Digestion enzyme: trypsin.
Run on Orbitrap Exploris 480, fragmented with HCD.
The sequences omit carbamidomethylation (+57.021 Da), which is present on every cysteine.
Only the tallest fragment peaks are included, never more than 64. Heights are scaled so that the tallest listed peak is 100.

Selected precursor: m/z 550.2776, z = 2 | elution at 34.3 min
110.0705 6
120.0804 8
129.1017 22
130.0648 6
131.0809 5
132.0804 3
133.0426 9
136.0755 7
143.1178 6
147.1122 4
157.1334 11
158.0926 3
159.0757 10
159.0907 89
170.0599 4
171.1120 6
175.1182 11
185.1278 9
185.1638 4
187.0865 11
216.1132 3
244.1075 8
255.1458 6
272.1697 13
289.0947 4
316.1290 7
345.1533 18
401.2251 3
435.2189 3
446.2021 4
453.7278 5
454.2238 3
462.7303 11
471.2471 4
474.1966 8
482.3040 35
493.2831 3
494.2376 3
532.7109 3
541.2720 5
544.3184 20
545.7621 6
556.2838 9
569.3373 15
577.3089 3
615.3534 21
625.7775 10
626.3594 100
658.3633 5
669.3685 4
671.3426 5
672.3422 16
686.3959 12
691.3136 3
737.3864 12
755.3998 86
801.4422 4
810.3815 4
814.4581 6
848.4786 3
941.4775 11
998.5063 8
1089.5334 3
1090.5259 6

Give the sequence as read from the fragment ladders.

For precursor m/z 550.2776 and charge 2+: neutral mass 1098.541 Da.

Start at 19.018 (water plus a proton) and follow the y series from the C-terminus:
y1 175.1182: +156.1004 = R
y2 272.1697: +97.0515 = P
y4 482.3040: +210.1343 = a gap consistent with L/I + P
y5 569.3373: +87.0333 = S
y6 626.3594: +57.0221 = G
y7 755.3998: +129.0404 = E
y8 941.4775: +186.0777 = W
y9 998.5063: +57.0288 = G
From: last y ion; to: whole peptide (MH+); difference: 101.04 = T

With a proton (1.007) as the starting point, the b ladder from the N-terminus reads:
b2 159.0757: +158.0684 = a gap consistent with A + S, or G + T
b3 345.1533: +186.0776 = W
b4 474.1966: +129.0433 = E

From these steps alone: TGWEGS{210.1343}PR.

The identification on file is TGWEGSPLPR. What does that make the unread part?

210.1343 = PL (calculated 210.137)
Its calculated mass is 1098.546 Da, and the precursor gives 1098.541.

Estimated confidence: 99%
Ion assignments:
- a2, 131.0809
- y1-NH3, 158.0926
- b2, 159.0757
- Imm-W, 159.0907
- y1, 175.1182
- int GW-CO, 216.1132
- int GW, 244.1075
- y2-NH3, 255.1458
- y2, 272.1697
- int WE, 316.1290
- b3, 345.1533
- a4, 446.2021
- y8-NH3++, 462.7303
- y8++, 471.2471
- b4, 474.1966
- y4, 482.3040
- precursor-H2O++, 541.2720
- y5, 569.3373
- y6, 626.3594
- y7-H2O, 737.3864
- y7, 755.3998
- b8-H2O, 810.3815
- y8, 941.4775
- y9, 998.5063